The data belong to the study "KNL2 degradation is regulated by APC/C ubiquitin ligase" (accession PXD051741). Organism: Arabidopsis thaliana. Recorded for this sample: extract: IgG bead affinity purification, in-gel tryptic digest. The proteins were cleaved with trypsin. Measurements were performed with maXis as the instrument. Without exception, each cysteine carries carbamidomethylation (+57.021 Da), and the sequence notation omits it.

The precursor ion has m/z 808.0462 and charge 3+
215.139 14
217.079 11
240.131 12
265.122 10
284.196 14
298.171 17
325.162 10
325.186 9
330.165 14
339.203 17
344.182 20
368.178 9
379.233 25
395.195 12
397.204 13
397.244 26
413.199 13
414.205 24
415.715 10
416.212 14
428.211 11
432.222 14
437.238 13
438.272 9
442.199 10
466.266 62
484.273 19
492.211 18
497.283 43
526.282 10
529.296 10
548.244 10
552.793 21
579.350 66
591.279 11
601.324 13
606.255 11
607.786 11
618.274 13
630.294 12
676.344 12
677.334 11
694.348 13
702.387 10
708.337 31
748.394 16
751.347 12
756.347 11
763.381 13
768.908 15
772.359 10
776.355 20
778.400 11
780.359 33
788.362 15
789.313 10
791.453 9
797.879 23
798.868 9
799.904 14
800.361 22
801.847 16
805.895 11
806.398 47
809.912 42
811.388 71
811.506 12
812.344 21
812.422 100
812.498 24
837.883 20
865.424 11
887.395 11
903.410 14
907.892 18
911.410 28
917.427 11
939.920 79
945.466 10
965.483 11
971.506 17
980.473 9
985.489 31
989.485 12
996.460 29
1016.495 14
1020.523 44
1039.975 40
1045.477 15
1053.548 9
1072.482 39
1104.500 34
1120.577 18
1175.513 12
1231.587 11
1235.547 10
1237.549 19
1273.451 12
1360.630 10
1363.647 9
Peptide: TLESLGFDGSPSSVAATQQHSM(ox)R - almost certain, 99%
Molecular formula: C100H160N30O38S
Calculated mass: 2421.1231 Da
Mass error: -2.6 ppm
Backbone bonds with an ion: 12 of 22
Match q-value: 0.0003
Stretches of unproven order: T1-L2, G9-S10, S13-V14, T17-R23
Fragment annotation: 939.920 = y18(2+) | 1039.975 = y20(2+) | 1104.500 = b11 | 780.359 = y15(2+) | 708.337 = y13(2+) | 996.460 = y19(2+) | 911.410 = y17(2+) | 344.182 = b3 | 837.883 = y16(2+) | 748.394 = b7 | 1045.477 = y9 | 215.139 = b2 | 330.165 = internal-LES | 903.410 = y7 | 413.199 = b4-H2O | 601.324 = b6 | 1231.587 = y11 | 607.786 = y11-NH3(2+) | 526.282 = b5-H2O